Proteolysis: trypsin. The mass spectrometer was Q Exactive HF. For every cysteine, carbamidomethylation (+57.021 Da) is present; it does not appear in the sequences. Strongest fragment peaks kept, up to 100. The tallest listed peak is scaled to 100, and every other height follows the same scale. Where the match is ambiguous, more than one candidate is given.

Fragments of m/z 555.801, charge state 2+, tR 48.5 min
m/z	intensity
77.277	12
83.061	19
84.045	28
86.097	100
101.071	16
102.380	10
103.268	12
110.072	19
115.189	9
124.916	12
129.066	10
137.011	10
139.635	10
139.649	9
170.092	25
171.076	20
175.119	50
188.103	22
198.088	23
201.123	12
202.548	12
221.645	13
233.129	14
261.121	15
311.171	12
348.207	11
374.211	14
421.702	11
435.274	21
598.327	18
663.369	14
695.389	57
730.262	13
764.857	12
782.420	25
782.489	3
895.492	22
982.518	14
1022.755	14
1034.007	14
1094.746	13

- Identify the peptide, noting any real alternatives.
  QSLSPYLFR, confident, 99%

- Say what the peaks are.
  y1 +R = 175.119, y3 +LF = 435.274, y4 +Y = 598.327, y5 +P = 695.389, y6 +S = 782.420, y7 +L = 895.492, y8 +S = 982.518, b2-H2O = 198.088, b3-H2O = 311.171, a1 = 101.071, a2 = 188.103, int(SL) = 201.123, int(PY-CO) = 233.129, int(PY) = 261.121, Imm-Q-NH3 = 84.045, Imm-L/I = 86.097

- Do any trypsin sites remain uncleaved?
  The peptide contains none.

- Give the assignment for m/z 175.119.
  The ion y1 accounts for m/z 175.119: the last residue (R), charge 1+.